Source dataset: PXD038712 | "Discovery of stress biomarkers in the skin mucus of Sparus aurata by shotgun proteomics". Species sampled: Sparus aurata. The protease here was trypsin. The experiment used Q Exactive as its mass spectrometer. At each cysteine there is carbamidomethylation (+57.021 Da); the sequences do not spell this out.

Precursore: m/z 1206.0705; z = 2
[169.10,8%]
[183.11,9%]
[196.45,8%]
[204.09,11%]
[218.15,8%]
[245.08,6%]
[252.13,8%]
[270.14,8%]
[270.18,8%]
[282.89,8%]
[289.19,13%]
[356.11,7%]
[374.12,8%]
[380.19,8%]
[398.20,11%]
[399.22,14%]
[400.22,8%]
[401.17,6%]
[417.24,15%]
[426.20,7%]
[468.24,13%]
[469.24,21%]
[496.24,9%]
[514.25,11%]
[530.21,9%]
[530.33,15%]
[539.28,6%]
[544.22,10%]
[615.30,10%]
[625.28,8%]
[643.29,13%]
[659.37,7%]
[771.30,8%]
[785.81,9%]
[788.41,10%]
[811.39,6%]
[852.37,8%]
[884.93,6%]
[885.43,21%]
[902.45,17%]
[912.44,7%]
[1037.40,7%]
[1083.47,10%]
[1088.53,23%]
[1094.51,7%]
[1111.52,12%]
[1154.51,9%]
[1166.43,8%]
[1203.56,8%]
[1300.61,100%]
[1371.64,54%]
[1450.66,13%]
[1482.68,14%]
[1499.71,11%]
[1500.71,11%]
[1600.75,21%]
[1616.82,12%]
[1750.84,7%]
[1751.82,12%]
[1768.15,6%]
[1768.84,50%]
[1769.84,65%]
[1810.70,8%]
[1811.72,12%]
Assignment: LGVEDEPATQAPDWNEELQAAK [secure, 99%]
Chemical formula: C104H159N27O39 | Theoretical neutral mass: 2410.1288 Da | Mass error: -1.0 ppm | Explained intensity: 78% | Backbone bonds with an ion: 17 of 21 | Species: Sparus aurata | Precursor neutral mass: 2410.126 Da | Stretches of unproven order: L1-V3, P7-A8, A21-K22
Fragment ions:
[169.10,8%] int PA
[183.11,9%] ?
[196.45,8%] ?
[204.09,11%] ?
[218.15,8%] y2
[245.08,6%] int ED
[252.13,8%] int PAT-H2O
[270.14,8%] int PAT
[270.18,8%] b3
[282.89,8%] ?
[289.19,13%] y3
[356.11,7%] int EDE-H2O
[374.12,8%] int EDE
[380.19,8%] ?
[398.20,11%] int PATQ
[399.22,14%] b4
[400.22,8%] y4-NH3
[401.17,6%] int GVED
[417.24,15%] y4
[426.20,7%] ?
[468.24,13%] ?
[469.24,21%] int PATQA
[496.24,9%] b5-H2O
[514.25,11%] b5
[530.21,9%] ?
[530.33,15%] y5
[539.28,6%] ?
[544.22,10%] ?
[615.30,10%] a6
[625.28,8%] b6-H2O
[643.29,13%] b6
[659.37,7%] y6
[771.30,8%] int PDWNEE
[785.81,9%] ?
[788.41,10%] y7
[811.39,6%] b8
[852.37,8%] ?
[884.93,6%] y16(2+)
[885.43,21%] y8-NH3
[902.45,17%] y8
[912.44,7%] ?
[1037.40,7%] ?
[1083.47,10%] ?
[1088.53,23%] y9
[1094.51,7%] b11-NH3
[1111.52,12%] b11
[1154.51,9%] ?
[1166.43,8%] ?
[1203.56,8%] y10
[1300.61,100%] y11
[1371.64,54%] y12
[1450.66,13%] ?
[1482.68,14%] y13-NH3
[1499.71,11%] y13
[1500.71,11%] y13 isotope
[1600.75,21%] y14
[1616.82,12%] ?
[1750.84,7%] y16-H2O
[1751.82,12%] y16-NH3
[1768.15,6%] ?
[1768.84,50%] y16
[1769.84,65%] y16 isotope
[1810.70,8%] ?
[1811.72,12%] ?